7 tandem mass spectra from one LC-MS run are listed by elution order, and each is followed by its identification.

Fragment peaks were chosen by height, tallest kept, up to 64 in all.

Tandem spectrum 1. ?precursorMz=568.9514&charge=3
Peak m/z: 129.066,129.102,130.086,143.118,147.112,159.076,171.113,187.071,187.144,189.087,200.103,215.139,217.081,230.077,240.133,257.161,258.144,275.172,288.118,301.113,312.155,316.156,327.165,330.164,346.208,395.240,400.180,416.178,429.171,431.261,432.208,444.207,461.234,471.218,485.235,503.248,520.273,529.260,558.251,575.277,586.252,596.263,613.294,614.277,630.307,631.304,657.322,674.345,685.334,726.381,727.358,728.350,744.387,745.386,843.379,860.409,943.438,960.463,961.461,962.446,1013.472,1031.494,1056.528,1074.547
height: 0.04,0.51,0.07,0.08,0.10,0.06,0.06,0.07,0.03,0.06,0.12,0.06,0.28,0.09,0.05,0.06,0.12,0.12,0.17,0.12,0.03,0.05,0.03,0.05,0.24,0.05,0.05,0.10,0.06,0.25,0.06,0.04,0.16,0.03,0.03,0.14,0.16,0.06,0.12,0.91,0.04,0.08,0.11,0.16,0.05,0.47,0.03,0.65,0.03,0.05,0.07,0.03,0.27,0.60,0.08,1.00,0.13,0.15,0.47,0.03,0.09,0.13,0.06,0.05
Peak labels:
129.102 → y(1)-18
130.086 → y(1)-17
143.118 → int AV-28
147.112 → y(1)
159.076 → int DA-28
171.113 → int AV
187.071 → int DA
187.144 → int LT-28
189.087 → int SE-28
200.103 → int AQ
215.139 → int LT
217.081 → int SE
230.077 → int ND
257.161 → y(2)-18
258.144 → y(2)-17
275.172 → y(2)
288.118 → int SEA
301.113 → int NDA
312.155 → int LTD-18
316.156 → b(6)(2+)
330.164 → int LTD
346.208 → y(3)
400.180 → int DAVN
416.178 → int SEAQ
429.171 → int NDAQ
432.208 → b(4)
444.207 → y(4)-17
461.234 → y(4)
485.235 → b(5)-18
503.248 → b(5)
529.260 → y(10)-17(2+)
558.251 → y(5)-17
575.277 → y(5)
613.294 → b(6)-18
614.277 → b(6)-17
631.304 → b(6)
657.322 → y(6)-17
674.345 → y(6)
726.381 → b(7)-18
727.358 → b(7)-17
728.350 → y(7)-17
744.387 → b(7)
745.386 → y(7)
843.379 → y(8)-17
860.409 → y(8)
943.438 → b(9)-17
960.463 → b(9)
961.461 → y(9)
1031.494 → b(10)
1056.528 → y(10)-18
1074.547 → y(10)
Peptide candidates:
- SKSEAQLTDAVNDAQK | 98%
Calculated mass: 1703.8326 Da
Error: -0.1 ppm
Protein's organism: Sordaria macrospora
Neutral mass: 1703.832 Da

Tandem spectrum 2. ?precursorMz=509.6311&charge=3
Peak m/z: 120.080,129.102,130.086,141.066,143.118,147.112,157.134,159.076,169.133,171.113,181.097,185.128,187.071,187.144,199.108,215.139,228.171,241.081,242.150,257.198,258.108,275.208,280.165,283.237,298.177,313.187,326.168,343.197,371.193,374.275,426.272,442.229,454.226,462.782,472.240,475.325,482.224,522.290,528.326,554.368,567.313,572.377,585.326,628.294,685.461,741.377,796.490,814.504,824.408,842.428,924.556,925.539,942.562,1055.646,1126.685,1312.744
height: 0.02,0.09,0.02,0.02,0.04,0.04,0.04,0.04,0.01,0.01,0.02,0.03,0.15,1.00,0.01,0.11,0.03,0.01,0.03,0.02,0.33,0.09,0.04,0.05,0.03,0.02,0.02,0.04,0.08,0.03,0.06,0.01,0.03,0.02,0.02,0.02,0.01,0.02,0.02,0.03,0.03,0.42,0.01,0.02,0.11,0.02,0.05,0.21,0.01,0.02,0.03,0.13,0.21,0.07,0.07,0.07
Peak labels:
129.102 → y(1)-18
130.086 → y(1)-17
143.118 → int IG-28
147.112 → y(1)
157.134 → int AL-28
159.076 → int GE-28
171.113 → int IG
181.097 → int PT-18
185.128 → int AL
187.071 → int GE
187.144 → a(2)
199.108 → int PT
215.139 → b(2)
228.171 → int VK
242.150 → int LQ
257.198 → y(2)-18
258.108 → int QE
275.208 → y(2)
280.165 → int PTV-18
298.177 → int PTV
313.187 → int ALQ
371.193 → int LQE
374.275 → y(3)
426.272 → int PTVK
442.229 → int EALQ
454.226 → b(5)-18
462.782 → y(8)-18(2+)
472.240 → b(5)
475.325 → y(4)
528.326 → y(9)(2+)
554.368 → y(5)-18
567.313 → b(6)-18
572.377 → y(5)
585.326 → b(6)
685.461 → y(6)
796.490 → y(7)-18
814.504 → y(7)
824.408 → b(8)-18
842.428 → b(8)
924.556 → y(8)-18
925.539 → y(8)-17
942.562 → y(8)
1055.646 → y(9)
1126.685 → y(10)
1312.744 → y(12)
Peptide candidates:
- TIGEALQELPTVKK | 99%
Calculated mass: 1525.8716 Da
Error: -0.1 ppm
Protein's organism: Sordaria macrospora
Neutral mass: 1525.871 Da

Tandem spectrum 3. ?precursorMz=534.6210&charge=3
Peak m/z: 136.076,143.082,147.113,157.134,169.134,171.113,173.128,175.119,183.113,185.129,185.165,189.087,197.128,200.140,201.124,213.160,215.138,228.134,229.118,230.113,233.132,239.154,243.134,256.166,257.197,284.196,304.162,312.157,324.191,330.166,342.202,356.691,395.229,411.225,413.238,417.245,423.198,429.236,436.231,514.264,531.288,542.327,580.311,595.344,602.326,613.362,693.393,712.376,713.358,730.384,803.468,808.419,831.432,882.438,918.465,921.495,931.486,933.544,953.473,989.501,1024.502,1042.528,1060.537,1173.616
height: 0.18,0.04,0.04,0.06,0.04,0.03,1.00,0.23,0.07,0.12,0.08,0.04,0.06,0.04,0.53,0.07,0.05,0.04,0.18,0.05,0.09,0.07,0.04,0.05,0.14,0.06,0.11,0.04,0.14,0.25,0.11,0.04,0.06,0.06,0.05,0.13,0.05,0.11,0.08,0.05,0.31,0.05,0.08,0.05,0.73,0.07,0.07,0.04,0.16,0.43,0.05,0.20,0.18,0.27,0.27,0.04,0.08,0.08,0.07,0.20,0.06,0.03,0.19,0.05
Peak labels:
143.082 → int AA
157.134 → int LA-28
173.128 → a(2)
175.119 → y(1)
183.113 → b(2)-18
185.129 → int LA
185.165 → int VL-28
189.087 → int ST
200.140 → int NL-28
201.124 → b(2)
213.160 → int VL
215.138 → int LE-28
228.134 → int NL
229.118 → int EV
230.113 → int TQ
243.134 → int LE
256.166 → int LAA
284.196 → int VLA
304.162 → y(2)
312.157 → b(3)-18
324.191 → int LEV-18
330.166 → b(3)
342.202 → int LEV
356.691 → y(6)-18(2+)
411.225 → b(4)-18
413.238 → int EVLA
417.245 → y(3)
429.236 → b(4)
514.264 → y(4)-17
531.288 → y(4)
595.344 → b(6)-18
602.326 → y(5)
613.362 → b(6)
712.376 → y(6)-18
713.358 → y(6)-17
730.384 → y(6)
831.432 → y(7)
918.465 → y(8)
989.501 → y(9)
1042.528 → y(10)-18
1060.537 → y(10)
1173.616 → y(11)
Peptide candidates:
- SLEVLAASTQANLER | 99%
Calculated mass: 1600.8420 Da
Error: -0.5 ppm
Protein's organism: Sordaria macrospora
Neutral mass: 1600.841 Da

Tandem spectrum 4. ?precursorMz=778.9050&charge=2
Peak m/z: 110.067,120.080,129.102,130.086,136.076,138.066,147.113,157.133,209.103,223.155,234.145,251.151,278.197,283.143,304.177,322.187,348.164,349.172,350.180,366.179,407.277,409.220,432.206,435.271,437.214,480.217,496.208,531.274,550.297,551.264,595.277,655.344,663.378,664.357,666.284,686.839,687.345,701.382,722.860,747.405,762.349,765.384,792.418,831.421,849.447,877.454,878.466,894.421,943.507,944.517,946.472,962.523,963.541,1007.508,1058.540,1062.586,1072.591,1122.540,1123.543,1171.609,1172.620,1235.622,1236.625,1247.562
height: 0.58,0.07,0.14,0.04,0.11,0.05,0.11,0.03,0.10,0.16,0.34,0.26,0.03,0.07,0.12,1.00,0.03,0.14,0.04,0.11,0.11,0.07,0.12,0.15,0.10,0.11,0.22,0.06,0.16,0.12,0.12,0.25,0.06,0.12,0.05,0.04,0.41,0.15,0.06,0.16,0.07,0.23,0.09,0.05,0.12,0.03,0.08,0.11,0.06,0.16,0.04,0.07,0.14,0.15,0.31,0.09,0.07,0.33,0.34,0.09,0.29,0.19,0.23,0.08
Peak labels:
129.102 → y(1)-18
130.086 → y(1)-17
147.113 → y(1)
157.133 → a(2)
209.103 → int AH
223.155 → int HL-28
234.145 → y(2)
251.151 → int HL
304.177 → b(3)-18
322.187 → b(3)
349.172 → y(3)
366.179 → int HLD
407.277 → a(4)
432.206 → y(4)-64
435.271 → b(4)
437.214 → int AHLD
496.208 → y(4)
531.274 → y(5)-64
550.297 → b(5)
595.277 → y(5)
663.378 → b(6)
686.839 → y(12)(2+)
701.382 → y(7)-64
765.384 → y(7)
792.418 → b(7)
849.447 → b(8)
894.421 → y(8)
943.507 → y(9)-64
944.517 → b(9)-18
962.523 → b(9)
1007.508 → y(9)
1058.540 → y(10)-64
1122.540 → y(10)
1123.543 → y(10) iso1
1235.622 → y(11)
1236.625 → y(11) iso1
Peptide candidates:
- LAHLDLEGLVM(+15.99)DSK | 99%
Calculated mass: 1555.7916 Da
Error: +2.5 ppm
Protein's organism: Sordaria macrospora
Neutral mass: 1555.795 Da

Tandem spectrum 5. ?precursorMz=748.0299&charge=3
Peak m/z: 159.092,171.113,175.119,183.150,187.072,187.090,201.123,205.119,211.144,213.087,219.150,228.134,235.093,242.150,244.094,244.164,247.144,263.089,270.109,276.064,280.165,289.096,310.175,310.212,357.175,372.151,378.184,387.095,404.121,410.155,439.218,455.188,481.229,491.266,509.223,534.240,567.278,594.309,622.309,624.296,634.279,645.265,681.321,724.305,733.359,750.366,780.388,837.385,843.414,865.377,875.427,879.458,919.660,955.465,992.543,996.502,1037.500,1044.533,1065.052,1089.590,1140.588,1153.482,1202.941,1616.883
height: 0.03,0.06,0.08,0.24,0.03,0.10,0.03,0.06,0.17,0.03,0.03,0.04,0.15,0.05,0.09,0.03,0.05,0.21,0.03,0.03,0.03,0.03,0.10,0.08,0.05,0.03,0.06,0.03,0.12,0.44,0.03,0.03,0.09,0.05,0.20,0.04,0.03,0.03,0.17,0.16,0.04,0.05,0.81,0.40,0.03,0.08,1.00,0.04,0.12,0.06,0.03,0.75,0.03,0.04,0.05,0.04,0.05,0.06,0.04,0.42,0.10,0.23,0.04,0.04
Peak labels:
183.150 → int PL-28
211.144 → int PL
219.150 → int FV-28
235.093 → a(2)
242.150 → int LQ
244.094 → int QD
247.144 → int FV
263.089 → b(2)
276.064 → int DC(+57.02)
289.096 → int C(+57.02)Q
310.175 → y(2)
310.212 → int PLV
357.175 → int LQD
372.151 → int GGQE
378.184 → int MFV
404.121 → int QDC(+57.02)
410.155 → b(3)
439.218 → y(3)
481.229 → a(4)
491.266 → int MFVL
509.223 → b(4)
567.278 → y(4)
594.309 → a(5)
622.309 → b(5)
624.296 → y(5)
681.321 → y(6)
750.366 → b(6)
780.388 → y(7)
879.458 → y(8)
992.543 → y(9)
1089.590 → y(10)
1153.482 → b(9)
Peptide candidates:
- MMFVLQDC(+57.02)QPLVVGGQEYK | 99%
Calculated mass: 2241.0632 Da
Error: +2.1 ppm
Protein's organism: Sordaria macrospora
Neutral mass: 2241.068 Da

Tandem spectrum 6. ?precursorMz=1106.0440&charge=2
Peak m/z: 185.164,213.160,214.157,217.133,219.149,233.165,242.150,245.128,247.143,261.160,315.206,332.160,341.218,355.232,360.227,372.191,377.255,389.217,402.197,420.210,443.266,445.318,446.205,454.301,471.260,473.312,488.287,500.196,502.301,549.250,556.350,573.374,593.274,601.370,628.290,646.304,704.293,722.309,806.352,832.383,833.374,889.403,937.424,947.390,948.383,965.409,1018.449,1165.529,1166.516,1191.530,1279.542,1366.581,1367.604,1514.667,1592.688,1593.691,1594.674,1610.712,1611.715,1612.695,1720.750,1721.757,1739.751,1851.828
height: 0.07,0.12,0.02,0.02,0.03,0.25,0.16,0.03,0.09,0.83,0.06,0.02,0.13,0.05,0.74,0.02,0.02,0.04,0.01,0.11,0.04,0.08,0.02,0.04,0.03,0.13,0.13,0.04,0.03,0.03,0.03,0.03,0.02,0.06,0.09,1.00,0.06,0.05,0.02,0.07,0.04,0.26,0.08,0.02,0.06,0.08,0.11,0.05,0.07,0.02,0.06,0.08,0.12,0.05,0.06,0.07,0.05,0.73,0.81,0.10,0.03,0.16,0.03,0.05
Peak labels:
185.164 → int VL-28
213.160 → int VL
214.157 → int LQ-28
217.133 → int PF-28
219.149 → int FV-28
233.165 → a(2)
242.150 → int LQ
245.128 → int PF
247.143 → int FV
261.160 → b(2)
332.160 → int PFS
341.218 → int VLQ
360.227 → b(3)
402.197 → y(4)-18
420.210 → y(4)
445.318 → a(4)
446.205 → int PFSN
473.312 → b(4)
488.287 → int FVLQ
500.196 → int PEGSE
549.250 → y(5)
573.374 → a(5)
593.274 → int PFSNF
601.370 → b(5)
628.290 → y(6)-18
646.304 → y(6)
722.309 → int PFSNFE
832.383 → y(7)
889.403 → y(8)
1018.449 → y(9)
1165.529 → y(10)
1279.542 → y(11)
1366.581 → y(12)
1592.688 → y(14)-18
1593.691 → y(14)-17
1610.712 → y(14)
1611.715 → y(14) iso1
1720.750 → y(15)-18
1721.757 → y(15)-17
1851.828 → y(16)
Peptide candidates:
- IFVLQPFSNFEGWPEGSEK | 99%
Calculated mass: 2210.0684 Da
Error: +2.3 ppm
Protein's organism: Sordaria macrospora
Neutral mass: 2210.073 Da

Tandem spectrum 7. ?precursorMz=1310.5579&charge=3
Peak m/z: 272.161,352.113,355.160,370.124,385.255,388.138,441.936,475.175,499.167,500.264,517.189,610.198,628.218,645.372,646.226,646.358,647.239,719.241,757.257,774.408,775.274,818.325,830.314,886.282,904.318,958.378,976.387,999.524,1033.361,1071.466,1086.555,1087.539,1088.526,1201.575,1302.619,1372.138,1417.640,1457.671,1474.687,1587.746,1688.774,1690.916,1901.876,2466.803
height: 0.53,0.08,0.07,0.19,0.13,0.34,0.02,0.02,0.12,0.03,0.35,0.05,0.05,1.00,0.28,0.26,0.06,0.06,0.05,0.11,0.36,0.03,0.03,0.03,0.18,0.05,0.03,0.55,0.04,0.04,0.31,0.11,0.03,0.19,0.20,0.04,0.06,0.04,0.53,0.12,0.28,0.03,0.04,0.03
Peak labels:
272.161 → int TLG
355.160 → int PQE
385.255 → y(3)
500.264 → y(8)(2+)
517.189 → b(4)-17
645.372 → y(5)
646.226 → b(5)-17
774.408 → y(6)
775.274 → b(6)-17
904.318 → b(7)-17
999.524 → y(8)
1033.361 → b(8)-17
1086.555 → y(9)
1201.575 → y(10)
1302.619 → y(11)
1417.640 → y(12)
1457.671 → y(13)-17
1474.687 → y(13)
1587.746 → y(14)
1688.774 → y(15)
Peptide candidates:
- QFEEEEEEESTGPDFDEDVTLGDTDSPQEPYLPR | 90%
Calculated mass: 3928.6447 Da
Error: +1.8 ppm
Protein's organism: Sordaria macrospora
Neutral mass: 3928.652 Da

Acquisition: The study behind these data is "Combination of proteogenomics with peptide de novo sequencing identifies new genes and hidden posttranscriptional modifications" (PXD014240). The sample was taken from Sordaria macrospora. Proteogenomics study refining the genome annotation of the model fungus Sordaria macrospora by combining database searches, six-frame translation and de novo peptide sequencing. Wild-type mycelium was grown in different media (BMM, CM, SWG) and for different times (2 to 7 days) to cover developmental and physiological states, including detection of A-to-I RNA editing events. Conditions of this sample: strain: R19027 (wild type); genotype: wild type; genome: PRJNA391581; material: mycelium; time: 7 days; medium: BMM liquid medium; method: trypsin digestion, pH 8. The sample was digested using trypsin.